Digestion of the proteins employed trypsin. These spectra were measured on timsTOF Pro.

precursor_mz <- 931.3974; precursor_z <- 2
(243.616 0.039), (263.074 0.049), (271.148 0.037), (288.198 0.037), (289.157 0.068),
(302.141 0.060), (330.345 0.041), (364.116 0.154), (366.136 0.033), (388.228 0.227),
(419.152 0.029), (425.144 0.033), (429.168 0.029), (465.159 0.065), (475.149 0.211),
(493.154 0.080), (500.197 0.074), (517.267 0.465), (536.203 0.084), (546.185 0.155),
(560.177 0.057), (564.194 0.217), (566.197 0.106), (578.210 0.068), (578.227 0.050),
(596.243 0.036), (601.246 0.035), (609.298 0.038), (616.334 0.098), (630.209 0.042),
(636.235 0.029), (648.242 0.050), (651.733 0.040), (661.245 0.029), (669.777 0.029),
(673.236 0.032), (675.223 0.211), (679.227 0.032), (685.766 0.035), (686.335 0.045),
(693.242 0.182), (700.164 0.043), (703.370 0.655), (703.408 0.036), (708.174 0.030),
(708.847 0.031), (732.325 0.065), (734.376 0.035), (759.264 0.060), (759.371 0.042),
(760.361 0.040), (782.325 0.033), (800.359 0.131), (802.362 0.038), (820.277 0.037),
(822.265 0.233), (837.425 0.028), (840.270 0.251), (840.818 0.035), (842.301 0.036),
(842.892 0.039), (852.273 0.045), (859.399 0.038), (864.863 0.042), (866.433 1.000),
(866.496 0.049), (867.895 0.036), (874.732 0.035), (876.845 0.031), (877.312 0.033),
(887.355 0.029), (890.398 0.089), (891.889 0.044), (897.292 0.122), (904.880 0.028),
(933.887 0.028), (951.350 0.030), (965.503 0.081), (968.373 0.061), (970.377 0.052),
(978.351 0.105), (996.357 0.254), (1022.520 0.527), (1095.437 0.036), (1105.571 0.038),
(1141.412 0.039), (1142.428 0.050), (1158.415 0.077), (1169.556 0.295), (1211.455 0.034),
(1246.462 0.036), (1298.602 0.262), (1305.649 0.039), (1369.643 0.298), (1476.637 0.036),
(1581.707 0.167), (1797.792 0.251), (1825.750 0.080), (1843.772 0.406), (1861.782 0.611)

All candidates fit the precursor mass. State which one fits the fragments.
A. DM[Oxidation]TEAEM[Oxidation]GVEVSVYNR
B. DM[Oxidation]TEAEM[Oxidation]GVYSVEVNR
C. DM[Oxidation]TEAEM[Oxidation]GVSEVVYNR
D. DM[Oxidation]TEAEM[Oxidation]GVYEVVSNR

B
b and y ion matches: 16 for A, 21 for B, 16 for C and 17 for D.

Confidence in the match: 0.99
Identified fragments: b2 263.074, y2-H2O 271.148, y2 289.157, b3 364.116, y3 388.228, a4 465.159, b4-H2O 475.149, b4 493.154, b5-CH4SO 500.197, y4 517.267, a5 536.203, b5-H2O 546.185, b5 564.194, y5 616.334, b6-H2O 675.223, y6-NH3 686.335, b6 693.242, y6 703.370, y14++ 800.359, b7-H2O 822.265, b7 840.270, y15-H2O++ 864.863, y7 866.433, b8 897.292, y8 965.503, b9-H2O 978.351, b9 996.357, y9 1022.520, b10-H2O 1141.412, y10 1169.556, b11 1246.462, y11 1298.602, y12 1369.643, y14-H2O 1581.707, parent 1861.782